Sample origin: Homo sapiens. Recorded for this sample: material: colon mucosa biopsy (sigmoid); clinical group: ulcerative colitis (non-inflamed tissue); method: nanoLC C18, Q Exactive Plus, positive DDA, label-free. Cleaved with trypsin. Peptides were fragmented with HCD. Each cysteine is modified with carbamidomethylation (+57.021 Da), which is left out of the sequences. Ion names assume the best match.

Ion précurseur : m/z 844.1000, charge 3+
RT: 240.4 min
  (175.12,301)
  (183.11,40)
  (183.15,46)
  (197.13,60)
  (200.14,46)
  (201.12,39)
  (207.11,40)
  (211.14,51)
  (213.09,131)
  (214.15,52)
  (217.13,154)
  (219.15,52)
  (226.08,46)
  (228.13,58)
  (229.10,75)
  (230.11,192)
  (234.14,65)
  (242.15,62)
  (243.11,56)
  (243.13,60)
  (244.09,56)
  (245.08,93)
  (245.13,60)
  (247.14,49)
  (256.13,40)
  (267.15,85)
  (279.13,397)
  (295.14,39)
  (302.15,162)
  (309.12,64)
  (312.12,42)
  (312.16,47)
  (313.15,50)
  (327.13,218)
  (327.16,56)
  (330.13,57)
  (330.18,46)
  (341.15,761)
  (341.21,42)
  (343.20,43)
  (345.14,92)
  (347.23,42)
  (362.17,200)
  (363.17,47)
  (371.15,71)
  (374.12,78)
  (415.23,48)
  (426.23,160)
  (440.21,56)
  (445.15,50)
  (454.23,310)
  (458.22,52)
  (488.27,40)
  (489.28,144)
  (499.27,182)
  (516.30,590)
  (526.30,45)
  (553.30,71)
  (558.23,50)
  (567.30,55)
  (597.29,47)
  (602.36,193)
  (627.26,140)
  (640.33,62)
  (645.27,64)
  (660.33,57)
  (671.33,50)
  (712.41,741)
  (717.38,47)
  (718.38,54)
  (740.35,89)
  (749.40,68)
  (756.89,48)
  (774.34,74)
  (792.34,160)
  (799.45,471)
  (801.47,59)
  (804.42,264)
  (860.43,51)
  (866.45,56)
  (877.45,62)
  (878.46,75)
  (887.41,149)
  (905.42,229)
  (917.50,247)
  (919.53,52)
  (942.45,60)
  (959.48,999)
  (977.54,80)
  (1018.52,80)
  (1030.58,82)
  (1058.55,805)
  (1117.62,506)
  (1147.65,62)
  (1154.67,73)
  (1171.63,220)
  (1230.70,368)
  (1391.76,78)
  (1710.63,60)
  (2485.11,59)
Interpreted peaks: y(1) +R 175.12 | y(4) +PML 516.30 | y(6) +PV 712.41 | y(7) +S 799.45 | y(8) +C 959.48 | y(9) +V 1058.55 | y(10) +I 1171.63 | b(7) 792.34 | b(8) +I 905.42 | b(9) +L 1018.52 | y(4)-NH3 499.27 | y(8)-NH3 942.45 | y(14)-NH3++ 804.42 | b(3)-H2O 330.18 | b(7)-H2O 774.34 | b(8)-H2O 887.41 | a(2) 207.11 | int(EEA) 330.13 | int(PDQ) 341.15 | int(DEE) 374.12 | int(LPDQ) 454.23 | int(PDQIV) 553.30
Sequence: FSLDEEAILPDQIVCSPVPMLR as its M+1 isotope
Match confidence: 90%
Chemical formula: C112H181N27O35S2; Calculated monoisotopic mass: 2528.2655 Da; Bond coverage: 10 of 21; Organism: Homo sapiens; Precursor neutral mass: 2529.278 Da (M+1 peak); Residues the ladder does not order: F1-A7, P10-Q12, P17-V18, P19-L21